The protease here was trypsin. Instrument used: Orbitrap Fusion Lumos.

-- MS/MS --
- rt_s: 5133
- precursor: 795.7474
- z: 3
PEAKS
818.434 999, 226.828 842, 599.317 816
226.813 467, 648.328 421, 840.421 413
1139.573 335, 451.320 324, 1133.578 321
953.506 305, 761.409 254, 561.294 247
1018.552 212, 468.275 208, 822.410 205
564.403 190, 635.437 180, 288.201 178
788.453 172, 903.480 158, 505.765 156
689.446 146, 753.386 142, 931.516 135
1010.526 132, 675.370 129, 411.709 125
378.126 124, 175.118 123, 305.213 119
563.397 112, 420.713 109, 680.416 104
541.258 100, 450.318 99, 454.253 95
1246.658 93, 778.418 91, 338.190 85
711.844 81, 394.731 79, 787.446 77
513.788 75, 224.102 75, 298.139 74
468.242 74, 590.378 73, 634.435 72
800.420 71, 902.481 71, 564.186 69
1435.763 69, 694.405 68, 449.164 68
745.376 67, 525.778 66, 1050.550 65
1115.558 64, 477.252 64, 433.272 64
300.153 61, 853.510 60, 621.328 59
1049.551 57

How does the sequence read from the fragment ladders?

The precursor m/z of 795.7474 at charge 3+ translates to a neutral mass of 2384.220 Da.

y series | from C-terminus | start H2O + H+ (19.018):
y1 175.118: +156.100 = R
y2 288.201: +113.083 = L/I
y? 561.294: +273.093 = tentatively S + W, order unknown
y? 648.328: +87.034 = S
y? 761.409: +113.081 = L/I
y? 818.434: +57.025 = G
y? 931.516: +113.082 = L/I
y? 1018.552: +87.036 = S
y? 1133.578: +115.026 = D
y? 1246.658: +113.080 = L/I
The whole peptide (MH+) lies 1138.57 above the last y ion, matching a gap, not read here

In the b series, reading runs from the N-terminus and begins at a proton (1.007):
b1 468.275: +467.268 = Y with the terminal +304.21
b2 599.317: +131.042 = M
b4 753.386: +154.069 = tentatively G + P, order unknown
b5 840.421: +87.035 = S
b6 953.506: +113.085 = L/I
b7 1010.526: +57.020 = G
b8 1139.573: +129.047 = E

Combined: [TMTpro]-YM(154.069 Da)SLGELDSLGLS(273.093 Da)LR. These steps give only the mass of each gap. Read L as L or I.

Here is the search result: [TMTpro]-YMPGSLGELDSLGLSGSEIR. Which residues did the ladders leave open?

154.069: PG, 154.074 by calculation
273.093: GSE, 273.096 by calculation
Calculated mass 2384.222 Da; observed 2384.220 Da.

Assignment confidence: firm
Peak annotations:
175.12,y1
288.20,y2
300.15,int. LGE
305.21,tag ion
468.28,b1
541.26,int. PGSLGE
561.29,y5
599.32,b2
648.33,y6
753.39,b4
761.41,y7
800.42,y8-H2O
818.43,y8
822.41,b5-H2O
840.42,b5
931.52,y9
953.51,b6
1010.53,b7
1018.55,y10
1115.56,y11-H2O
1133.58,y11
1139.57,b8
1246.66,y12